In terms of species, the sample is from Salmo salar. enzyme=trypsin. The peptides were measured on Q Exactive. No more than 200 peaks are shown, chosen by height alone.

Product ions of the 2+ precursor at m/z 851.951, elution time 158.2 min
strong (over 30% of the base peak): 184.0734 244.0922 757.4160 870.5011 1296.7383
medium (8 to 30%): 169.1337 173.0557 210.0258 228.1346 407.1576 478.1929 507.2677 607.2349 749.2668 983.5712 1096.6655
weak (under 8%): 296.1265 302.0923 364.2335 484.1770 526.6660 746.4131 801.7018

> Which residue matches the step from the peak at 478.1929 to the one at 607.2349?
The gap equals 129.0420 and corresponds to glutamate (E), which has a residue mass of 129.0426.

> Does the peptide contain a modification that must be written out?
Yes, report carbamylation on the N-terminus.

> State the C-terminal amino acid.
That is arginine (R).

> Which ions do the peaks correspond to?
173.0557 [b1] | 244.0922 [b2] | 364.2335 [int(ILH)] | 407.1576 [b3] | 478.1929 [b4] | 507.2677 [y4] | 607.2349 [b5] | 757.4160 [y6] | 870.5011 [y7] | 983.5712 [y8] | 1096.6655 [y9] | 1296.7383 [y11]

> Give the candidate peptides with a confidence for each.
[Carbamyl]-EAYAELILHIFQGR
Probability: 90%